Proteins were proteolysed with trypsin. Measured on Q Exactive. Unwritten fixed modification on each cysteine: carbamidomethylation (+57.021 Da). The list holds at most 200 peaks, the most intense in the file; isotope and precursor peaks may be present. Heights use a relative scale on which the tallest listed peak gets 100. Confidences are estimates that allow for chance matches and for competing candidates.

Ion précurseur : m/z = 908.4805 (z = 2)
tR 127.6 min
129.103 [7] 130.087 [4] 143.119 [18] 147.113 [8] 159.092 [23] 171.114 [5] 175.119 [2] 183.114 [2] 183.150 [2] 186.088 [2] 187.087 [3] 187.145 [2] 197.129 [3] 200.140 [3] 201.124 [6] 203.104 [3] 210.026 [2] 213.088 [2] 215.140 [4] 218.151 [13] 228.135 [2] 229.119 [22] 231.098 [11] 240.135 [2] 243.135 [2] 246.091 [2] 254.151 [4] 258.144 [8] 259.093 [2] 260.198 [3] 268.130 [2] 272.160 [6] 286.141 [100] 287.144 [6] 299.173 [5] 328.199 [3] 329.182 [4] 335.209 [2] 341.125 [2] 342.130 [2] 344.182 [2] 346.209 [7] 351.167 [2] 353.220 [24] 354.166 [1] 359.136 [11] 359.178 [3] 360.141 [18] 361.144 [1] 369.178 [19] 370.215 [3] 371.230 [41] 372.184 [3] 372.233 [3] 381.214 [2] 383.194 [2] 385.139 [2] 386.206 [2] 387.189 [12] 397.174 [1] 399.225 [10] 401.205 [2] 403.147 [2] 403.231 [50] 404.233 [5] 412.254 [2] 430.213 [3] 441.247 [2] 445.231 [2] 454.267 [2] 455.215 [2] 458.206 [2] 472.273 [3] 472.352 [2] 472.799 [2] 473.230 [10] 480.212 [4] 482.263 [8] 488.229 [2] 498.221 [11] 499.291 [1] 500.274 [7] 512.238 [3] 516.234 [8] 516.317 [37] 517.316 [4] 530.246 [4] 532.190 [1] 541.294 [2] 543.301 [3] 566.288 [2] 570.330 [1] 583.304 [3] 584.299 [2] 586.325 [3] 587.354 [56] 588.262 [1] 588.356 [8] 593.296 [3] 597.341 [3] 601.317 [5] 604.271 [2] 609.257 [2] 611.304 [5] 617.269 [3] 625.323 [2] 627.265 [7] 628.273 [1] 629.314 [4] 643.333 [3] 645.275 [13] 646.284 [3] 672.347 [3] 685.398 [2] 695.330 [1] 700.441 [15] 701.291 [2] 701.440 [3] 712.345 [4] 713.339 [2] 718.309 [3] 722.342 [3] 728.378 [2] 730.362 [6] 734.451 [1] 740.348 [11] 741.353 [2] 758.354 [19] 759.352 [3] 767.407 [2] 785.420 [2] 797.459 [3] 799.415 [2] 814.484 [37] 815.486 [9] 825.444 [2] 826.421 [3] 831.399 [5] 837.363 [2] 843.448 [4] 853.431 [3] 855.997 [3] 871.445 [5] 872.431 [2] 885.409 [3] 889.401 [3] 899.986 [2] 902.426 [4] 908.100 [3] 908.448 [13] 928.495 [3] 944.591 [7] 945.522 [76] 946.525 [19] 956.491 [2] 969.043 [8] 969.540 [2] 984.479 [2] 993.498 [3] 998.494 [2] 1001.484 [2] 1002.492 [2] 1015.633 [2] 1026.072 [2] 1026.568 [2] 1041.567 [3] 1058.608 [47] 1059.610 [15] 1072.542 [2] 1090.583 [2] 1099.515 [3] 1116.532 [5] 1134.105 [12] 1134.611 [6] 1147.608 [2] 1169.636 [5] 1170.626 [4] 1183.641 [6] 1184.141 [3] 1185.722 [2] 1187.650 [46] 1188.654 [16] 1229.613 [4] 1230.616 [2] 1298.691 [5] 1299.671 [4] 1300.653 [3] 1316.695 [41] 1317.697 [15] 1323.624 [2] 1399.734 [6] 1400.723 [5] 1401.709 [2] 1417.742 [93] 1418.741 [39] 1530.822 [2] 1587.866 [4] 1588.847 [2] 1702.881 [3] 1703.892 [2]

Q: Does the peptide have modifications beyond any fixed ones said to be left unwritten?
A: Nope.

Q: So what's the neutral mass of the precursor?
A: 1814.946 Da, found by subtracting 1.00728 from the m/z and multiplying the difference by 2.

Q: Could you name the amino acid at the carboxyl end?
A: Lysine, K.

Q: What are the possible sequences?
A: IDGITEEIMNIALGQAK
Match confidence: 0.99
Other possibilities: n/a

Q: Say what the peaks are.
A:
y1-H2O	129.103
y1-NH3	130.087
GI-CO internal	143.119
y1	147.113
GI internal	171.114
GQ internal	186.088
IT-CO internal	187.145
IT-H2O internal	197.129
y2-H2O	200.140
a2	201.124
TE-CO internal	203.104
TE-H2O internal	213.088
IT internal	215.140
y2	218.151
NI internal	228.135
b2	229.119
TE internal	231.098
EI internal	243.135
MN internal	246.091
GIT-H2O internal	254.151
a3	258.144
EE internal	259.093
b3-H2O	268.130
GIT internal	272.160
b3	286.141
b3 iso1	287.144
NIA internal	299.173
y3-H2O	328.199
y3-NH3	329.182
TEE-H2O internal	342.130
ITE internal	344.182
y3	346.209
IMN internal	359.178
TEE internal	360.141
TEE internal iso1	361.144
a4	371.230
a4 iso1	372.233
b4-H2O	381.214
y4-NH3	386.206
DGIT internal	387.189
b4	399.225
GITE internal	401.205
y4	403.231
y4 iso1	404.233
NIAL internal	412.254
MNIA internal	430.213
ITEE internal	473.230
b5-H2O	482.263
y5-NH3	499.291
b5	500.274
y5	516.317
y5 iso1	517.316
y6-NH3	570.330
y6	587.354
y6 iso1	588.356
b6-H2O	611.304
b6	629.314
y7	700.441
y7 iso1	701.440
a7	730.362
b7-H2O	740.348
b7-H2O iso1	741.353
b7	758.354
b7 iso1	759.352
y15-H2O(2+)	785.420
y8-NH3	797.459
y8	814.484
y8 iso1	815.486
a8	843.448
b8-H2O	853.431
b8	871.445
y9-NH3	928.495
y9	945.522
y9 iso1	946.525
b9-H2O	984.479
b9	1002.492
y10	1058.608
y10 iso1	1059.610
b10	1116.532
y11-H2O	1169.636
y11	1187.650
y11 iso1	1188.654
b11	1229.613
b11 iso1	1230.616
y12-H2O	1298.691
y12-NH3	1299.671
b12	1300.653
y12	1316.695
y12 iso1	1317.697
y13-H2O	1399.734
y13	1417.742
y13 iso1	1418.741
y14	1530.822
y16	1702.881
y16 iso1	1703.892
Looks chimeric with: DGWVSENPEGPKDQGLAPLFDLVLK, charge 3, m/z 908.80; its peaks: y2 260.198, b3 359.136, b4 458.206, y4 472.352, y6 734.451, y8 944.591, y11 1185.722